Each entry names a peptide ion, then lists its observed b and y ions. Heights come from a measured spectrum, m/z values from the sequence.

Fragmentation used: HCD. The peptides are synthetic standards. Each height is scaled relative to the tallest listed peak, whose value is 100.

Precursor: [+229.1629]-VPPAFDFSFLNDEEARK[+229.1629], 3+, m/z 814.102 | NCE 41
302.211/19 (y3++)
329.239/100 (b1)
366.732/7 (y4++)
376.276/65 (y1)
426.291/9 (b2)
431.253/24 (y5++)
488.767/2 (y6++)
532.377/6 (y2)
545.788/6 (y7++)
594.381/24 (b4)
602.330/4 (y8++)
603.414/28 (y3)
675.864/7 (y9++)
719.380/13 (y10++)
732.457/11 (y4)
741.450/5 (b5)
792.915/16 (y11++)
850.428/6 (y12++)
856.477/20 (b6)
861.499/34 (y5)
923.962/5 (y13++)
959.481/15 (y14++)
976.526/12 (y6)
1003.545/2 (b7)
1008.007/6 (y15++)
1056.534/8 (y16++)
1090.569/21 (y7)
1203.653/16 (y8)
1350.721/12 (y9)
1437.754/17 (y10)
1584.822/12 (y11)
1699.849/5 (y12)
1846.917/2 (y13)

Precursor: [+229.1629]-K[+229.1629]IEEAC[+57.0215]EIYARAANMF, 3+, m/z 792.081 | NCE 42
166.086/17 (y1)
294.218/35 (b1++)
297.127/5 (y2)
350.760/13 (b2++)
415.281/62 (b3++)
479.802/54 (b4++)
515.321/32 (b5++)
587.428/26 (b1)
595.336/38 (b6++)
659.857/100 (b7++)
700.512/5 (b2)
709.345/6 (y6)
716.400/46 (b8++)
780.382/12 (y7)
797.931/7 (b9++)
829.555/7 (b3)
833.450/7 (b10++)
943.445/20 (y8)
958.597/11 (b4)
1029.635/4 (b5)
1039.559/4 (b14++)
1056.530/15 (y9)
1185.572/8 (y10)
1189.665/5 (b6)
1318.708/6 (b7)
1345.603/5 (y11)
1416.640/6 (y12)
1545.682/3 (y13)

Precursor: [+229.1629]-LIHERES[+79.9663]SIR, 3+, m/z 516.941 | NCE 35
175.119/100 (y1)
288.203/9 (y2)
297.202/17 (b3++)
343.254/13 (b1)
361.724/5 (b4++)
375.235/20 (y3)
414.192/4 (y6++)
439.774/23 (b5++)
456.338/31 (b2)
504.295/8 (b6++)
593.397/10 (b3)
687.853/11 (b9++)
722.440/9 (b4)

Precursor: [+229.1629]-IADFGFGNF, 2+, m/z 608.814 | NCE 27
166.086/9 (y1)
280.129/8 (y2)
337.151/3 (y3)
343.254/2 (b1)
414.291/3 (b2)
529.318/16 (b3)
676.387/17 (b4)
733.408/100 (b5)
880.477/42 (b6)
937.498/34 (b7)
1051.541/19 (b8)

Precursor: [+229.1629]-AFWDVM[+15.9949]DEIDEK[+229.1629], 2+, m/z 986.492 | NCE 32
301.207/46 (b1)
376.276/38 (y1)
448.276/49 (b2)
505.318/97 (y2)
620.345/25 (y3)
634.355/24 (b3)
733.429/16 (y4)
749.382/100 (b4)
848.450/29 (b5)
862.472/42 (y5)
995.486/5 (b6)
1110.513/12 (b7)
1124.534/8 (y7)
1223.603/13 (y8)
1239.555/6 (b8)
1338.630/8 (y9)
1352.639/4 (b9)
1467.666/12 (b10)
1524.709/6 (y10)
1596.709/3 (b11)
1671.777/4 (y11)

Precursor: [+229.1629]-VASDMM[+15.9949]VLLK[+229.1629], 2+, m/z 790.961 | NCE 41
329.239/61 (b1)
376.276/69 (y1)
400.276/32 (b2)
487.308/15 (b3)
489.360/41 (y2)
602.335/100 (b4)
602.444/32 (y3)
701.512/13 (y4)
733.375/43 (b5)
880.411/8 (b6)
979.479/3 (b7)
1092.563/2 (b8)

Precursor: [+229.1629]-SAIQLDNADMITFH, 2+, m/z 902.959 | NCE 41
156.077/100 (y1)
303.145/16 (y2)
317.202/17 (b1)
388.239/43 (b2)
404.193/6 (y3)
501.323/46 (b3)
517.277/1 (y4)
629.382/50 (b4)
742.466/11 (b5)
857.493/20 (b6)
971.536/6 (b7)
1042.573/3 (b8)
1157.600/17 (b9)
1288.641/2 (b10)

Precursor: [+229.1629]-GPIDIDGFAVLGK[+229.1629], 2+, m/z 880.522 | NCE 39
287.192/34 (b1)
376.276/25 (y1)
384.244/5 (b2)
433.297/56 (y2)
497.328/15 (b3)
546.381/43 (y3)
612.355/100 (b4)
645.450/17 (y4)
716.487/17 (y5)
725.440/10 (b5)
840.466/48 (b6)
863.555/5 (y6)
897.488/14 (b7)
920.577/38 (y7)
1035.604/12 (y8)
1044.556/14 (b8)
1115.593/22 (b9)
1148.688/15 (y9)
1214.662/15 (b10)
1263.715/6 (y10)
1327.746/7 (b11)
1376.799/1 (y11)
1384.767/2 (b12)
1473.851/3 (y12)

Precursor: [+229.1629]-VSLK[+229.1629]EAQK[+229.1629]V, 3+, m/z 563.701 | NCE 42
329.239/89 (b1)
416.271/53 (b2)
443.810/25 (b4++)
475.344/49 (y2)
508.331/61 (b5++)
529.355/26 (b3)
543.850/20 (b6++)
580.874/26 (y6++)
603.403/36 (y3)
607.879/34 (b7++)
637.416/18 (y7++)
674.440/58 (y4)
680.932/100 (y8++)
803.482/38 (y5)
1015.655/5 (b5)
1086.692/6 (b6)
1214.751/6 (b7)

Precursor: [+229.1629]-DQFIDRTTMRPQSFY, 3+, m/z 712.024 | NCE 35
182.081/36 (y1)
329.150/18 (y2)
345.197/64 (b1)
473.256/45 (b2)
502.772/27 (b6++)
603.819/9 (b8++)
620.324/64 (b3)
641.293/18 (y5)
643.819/100 (y10++)
669.340/9 (b9++)
733.408/18 (b4)
747.390/9 (b10++)
848.435/45 (b5)
895.438/64 (y14++)
1029.482/9 (y8)
1130.530/18 (y9)

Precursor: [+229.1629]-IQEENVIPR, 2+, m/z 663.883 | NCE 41
175.119/33 (y1)
272.172/44 (y2)
343.254/29 (b1)
385.256/9 (y3)
471.313/23 (b2)
484.324/6 (y4)
598.367/23 (y5)
600.355/23 (b3)
727.410/14 (y6)
729.398/35 (b4)
843.441/100 (b5)
856.452/8 (y7)
942.509/30 (b6)
984.511/19 (y8)
1055.593/6 (b7)

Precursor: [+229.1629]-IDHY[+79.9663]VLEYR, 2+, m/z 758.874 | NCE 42
175.119/62 (y1)
338.182/100 (y2)
343.254/43 (b1)
419.689/63 (b4++)
458.281/90 (b2)
467.225/9 (y3)
469.223/26 (b5++)
525.765/5 (b6++)
530.237/4 (y7++)
580.309/11 (y4)
590.286/5 (b7++)
595.340/47 (b3)
679.377/11 (y5)
838.370/14 (b4)
922.407/6 (y6)
937.438/7 (b5)
1050.522/5 (b6)
1059.466/27 (y7)
1174.493/7 (y8)
1342.628/3 (b8)